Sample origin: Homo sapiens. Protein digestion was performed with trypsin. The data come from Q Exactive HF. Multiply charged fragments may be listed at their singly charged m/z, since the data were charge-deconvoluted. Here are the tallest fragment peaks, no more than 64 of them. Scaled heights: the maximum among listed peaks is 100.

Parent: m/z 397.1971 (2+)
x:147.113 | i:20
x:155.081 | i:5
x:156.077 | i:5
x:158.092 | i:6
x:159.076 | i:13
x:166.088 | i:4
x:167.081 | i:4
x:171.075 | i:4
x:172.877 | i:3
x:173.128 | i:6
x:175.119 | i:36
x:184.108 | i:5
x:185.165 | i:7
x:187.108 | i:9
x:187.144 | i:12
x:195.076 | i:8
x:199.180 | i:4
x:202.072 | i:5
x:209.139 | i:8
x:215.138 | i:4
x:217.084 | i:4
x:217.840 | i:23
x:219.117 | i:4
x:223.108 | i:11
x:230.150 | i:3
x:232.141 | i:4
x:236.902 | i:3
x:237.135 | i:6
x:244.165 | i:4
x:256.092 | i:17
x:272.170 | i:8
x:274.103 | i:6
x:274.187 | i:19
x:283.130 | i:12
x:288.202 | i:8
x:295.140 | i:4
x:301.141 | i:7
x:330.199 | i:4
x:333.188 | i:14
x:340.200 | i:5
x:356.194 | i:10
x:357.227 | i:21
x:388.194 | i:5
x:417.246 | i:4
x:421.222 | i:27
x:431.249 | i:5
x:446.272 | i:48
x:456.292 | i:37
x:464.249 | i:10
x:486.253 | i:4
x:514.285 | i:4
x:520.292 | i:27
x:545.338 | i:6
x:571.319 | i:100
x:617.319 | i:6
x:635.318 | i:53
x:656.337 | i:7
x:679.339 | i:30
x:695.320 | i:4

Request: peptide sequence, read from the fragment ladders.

Precursor (2+) at m/z 397.1971: neutral mass 792.380 Da.

From the C-terminus, the y series, with water plus one proton (19.018) as its origin:
y1 175.119: +156.101 = R
y2 274.187: +99.068 = V
y3 421.222: +147.035 = M(+15.99)
y4 520.292: +99.070 = V
y5 635.318: +115.026 = D
Subtract the last y ion from the whole peptide (MH+): 158.07 = a gap consistent with A + S, or G + T

From the N-terminus, the b series, with one proton (1.007) as its origin:
b2 159.076: +158.069 = a gap consistent with A + S, or G + T
b3 274.103: +115.027 = D

Result: (158.069 Da)DVM(+15.99)VR, incomplete where a mass is shown.

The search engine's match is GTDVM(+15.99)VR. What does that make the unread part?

158.069: GT, 158.069 by calculation
The whole peptide comes to 792.380 Da, against 792.380 measured.

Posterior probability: 99%
Assignments: {"175.119": "y1", "274.187": "y2", "421.222": "y3", "520.292": "y4", "635.318": "y5", "159.076": "b2", "274.103": "b3", "158.092": "y1-17", "357.227": "y3-64", "456.292": "y4-64", "571.319": "y5-64", "256.092": "b3-18", "388.194": "prec-18(2+)"}